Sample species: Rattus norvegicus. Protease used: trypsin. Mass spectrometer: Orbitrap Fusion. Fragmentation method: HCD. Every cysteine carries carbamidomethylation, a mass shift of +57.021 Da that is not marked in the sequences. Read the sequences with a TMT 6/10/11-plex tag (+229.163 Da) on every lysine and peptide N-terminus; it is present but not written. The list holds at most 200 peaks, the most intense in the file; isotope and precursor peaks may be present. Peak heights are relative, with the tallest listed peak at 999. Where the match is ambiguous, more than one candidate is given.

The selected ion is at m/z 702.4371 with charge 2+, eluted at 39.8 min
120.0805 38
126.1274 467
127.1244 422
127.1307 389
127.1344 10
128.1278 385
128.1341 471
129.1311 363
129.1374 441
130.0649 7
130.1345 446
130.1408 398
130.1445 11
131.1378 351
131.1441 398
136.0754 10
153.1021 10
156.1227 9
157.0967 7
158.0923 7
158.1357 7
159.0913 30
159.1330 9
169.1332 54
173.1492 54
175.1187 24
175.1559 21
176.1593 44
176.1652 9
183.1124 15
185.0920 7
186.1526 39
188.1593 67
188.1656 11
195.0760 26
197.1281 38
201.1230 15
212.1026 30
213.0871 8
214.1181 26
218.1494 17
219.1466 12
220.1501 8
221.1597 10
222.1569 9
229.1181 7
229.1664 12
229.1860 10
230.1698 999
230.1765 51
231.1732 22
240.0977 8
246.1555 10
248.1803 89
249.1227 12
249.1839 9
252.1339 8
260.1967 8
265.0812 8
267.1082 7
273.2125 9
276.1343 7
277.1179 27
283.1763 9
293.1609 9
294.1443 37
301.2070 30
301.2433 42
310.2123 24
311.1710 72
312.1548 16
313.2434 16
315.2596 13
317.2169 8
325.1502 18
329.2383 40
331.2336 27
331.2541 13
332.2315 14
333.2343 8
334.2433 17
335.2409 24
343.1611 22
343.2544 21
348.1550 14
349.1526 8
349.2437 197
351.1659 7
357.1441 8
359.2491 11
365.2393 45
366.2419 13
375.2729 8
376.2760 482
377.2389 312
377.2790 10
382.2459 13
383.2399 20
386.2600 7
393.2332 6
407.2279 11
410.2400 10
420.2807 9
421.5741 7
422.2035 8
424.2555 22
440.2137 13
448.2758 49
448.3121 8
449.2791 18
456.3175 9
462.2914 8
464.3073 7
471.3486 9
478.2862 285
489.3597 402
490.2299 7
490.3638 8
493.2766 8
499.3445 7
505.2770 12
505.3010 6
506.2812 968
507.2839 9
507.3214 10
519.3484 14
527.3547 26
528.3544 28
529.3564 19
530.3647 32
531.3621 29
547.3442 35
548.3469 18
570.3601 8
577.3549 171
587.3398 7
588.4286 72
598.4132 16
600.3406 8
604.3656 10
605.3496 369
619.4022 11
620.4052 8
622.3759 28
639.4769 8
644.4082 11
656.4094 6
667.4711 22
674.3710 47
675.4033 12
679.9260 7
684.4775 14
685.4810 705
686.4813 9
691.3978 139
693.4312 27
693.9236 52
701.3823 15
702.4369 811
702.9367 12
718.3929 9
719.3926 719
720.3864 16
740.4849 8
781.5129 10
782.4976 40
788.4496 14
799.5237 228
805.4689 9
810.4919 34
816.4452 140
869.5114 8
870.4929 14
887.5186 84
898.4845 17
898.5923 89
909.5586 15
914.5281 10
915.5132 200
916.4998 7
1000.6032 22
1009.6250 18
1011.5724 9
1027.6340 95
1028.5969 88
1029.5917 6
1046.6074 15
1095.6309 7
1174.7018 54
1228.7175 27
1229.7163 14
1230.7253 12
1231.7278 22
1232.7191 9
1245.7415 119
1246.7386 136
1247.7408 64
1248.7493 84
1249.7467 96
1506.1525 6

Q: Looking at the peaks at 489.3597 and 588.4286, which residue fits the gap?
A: The distance between the peaks is 99.0689, which fits the residue mass of valine (V), 99.0684.

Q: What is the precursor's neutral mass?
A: Neutral mass: 1402.860 Da; formula: (m/z − 1.00728) × 2.

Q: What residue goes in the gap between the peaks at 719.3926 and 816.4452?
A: The residue mass of proline (P) is 97.0528, which matches the gap of 97.0526.

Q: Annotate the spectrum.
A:
376.2760: y1
489.3597: y2
588.4286: y3
685.4810: y4
799.5237: y5
898.5923: y6
1027.6340: y7
377.2389: b1
506.2812: b2
605.3496: b3
719.3926: b4
816.4452: b5
915.5132: b6
1028.5969: b7
359.2491: y1-NH3
471.3486: y2-H2O
667.4711: y4-H2O
782.4976: y5-NH3
1009.6250: y7-H2O
587.3398: b3-H2O
898.4845: b6-NH3
1011.5724: b7-NH3
349.2437: a1
478.2862: a2
577.3549: a3
691.3978: a4
788.4496: a5
887.5186: a6
1000.6032: a7
693.4312: precursor-H2O(2+)
693.9236: precursor-NH3(2+)
702.4369: precursor(2+)
169.1332: int. PV-CO
197.1281: int. PV
201.1230: int. EV-CO
212.1026: int. NP
214.1181: int. VN
229.1181: int. EV
310.2123: int. PVL
311.1710: int. VNP
325.1502: int. EVN-H2O
343.1611: int. EVN
410.2400: int. VNPV
424.2555: int. NPVL
440.2137: int. EVNP
120.0805: imm(F)
230.1698: intact tag
126.1274: reporter
127.1244: reporter
127.1307: reporter
127.1344: reporter
128.1278: reporter
128.1341: reporter
129.1311: reporter
129.1374: reporter
130.1345: reporter
130.1408: reporter
130.1445: reporter
131.1378: reporter
131.1441: reporter
231.1732: intact tag 13C
377.2790: y1 13C
490.3638: y2 13C
507.2839: b2 13C
686.4813: y4 13C
702.9367: precursor(2+) 13C
1029.5917: b7 13C

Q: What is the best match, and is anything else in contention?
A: FEVNPVLK (99%)

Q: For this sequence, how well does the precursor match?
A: The theoretical m/z is 702.4368, which gives an error of +0.5 ppm.

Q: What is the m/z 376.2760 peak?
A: m/z: 376.2760 | Ion: y1 | Description: the last residue (K), charge 1+